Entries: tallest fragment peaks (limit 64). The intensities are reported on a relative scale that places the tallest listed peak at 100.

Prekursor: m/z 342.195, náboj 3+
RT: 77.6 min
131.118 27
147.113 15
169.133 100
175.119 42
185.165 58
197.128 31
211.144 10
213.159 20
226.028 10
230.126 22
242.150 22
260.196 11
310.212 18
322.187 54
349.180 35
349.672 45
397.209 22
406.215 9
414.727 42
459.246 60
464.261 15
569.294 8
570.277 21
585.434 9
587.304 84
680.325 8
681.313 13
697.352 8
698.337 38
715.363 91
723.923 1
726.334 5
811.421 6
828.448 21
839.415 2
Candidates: {"PVLQQHFR": "almost certain"}
Modifications: none
Formula: C47H73N15O11
Explained intensity: 82%
From protein: X-ray repair cross-complementing protein 6 (XRCC6, P12956)
Residues: 481-488
Taxon: Homo sapiens
Neutral mass: 1023.563 Da
Order taken from the database: none
Fragment matches:
131.118 27 <?>
147.113 15 <?>
169.133 100 <a2>
175.119 42 <y1>
185.165 58 <internal VL-CO>
197.128 31 <b2>
211.144 10 <?>
213.159 20 <internal VL>
226.028 10 <?>
230.126 22 <y3++>
242.150 22 <internal LQ>
260.196 11 <?>
310.212 18 <b3>
322.187 54 <y2>
349.180 35 <?>
349.672 45 <y5-NH3++>
397.209 22 <?>
406.215 9 <y6-NH3++>
414.727 42 <y6++>
459.246 60 <y3>
464.261 15 <y7++>
569.294 8 <y4-H2O>
570.277 21 <y4-NH3>
585.434 9 <?>
587.304 84 <y4>
680.325 8 <?>
681.313 13 <?>
697.352 8 <?>
698.337 38 <y5-NH3>
715.363 91 <y5>
723.923 1 <?>
726.334 5 <?>
811.421 6 <y6-NH3>
828.448 21 <y6>
839.415 2 <?>

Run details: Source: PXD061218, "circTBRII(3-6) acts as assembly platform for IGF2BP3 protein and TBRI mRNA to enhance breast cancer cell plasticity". Material from Homo sapiens was analysed. Experimental condition: strain: MDA-MB-231; material: cell lysate; extract: RNA pull-down with biotinylated antisense probe, on-bead tryptic digest. Protease used: trypsin. Instrument: Orbitrap Exploris 480; fragmentation: HCD.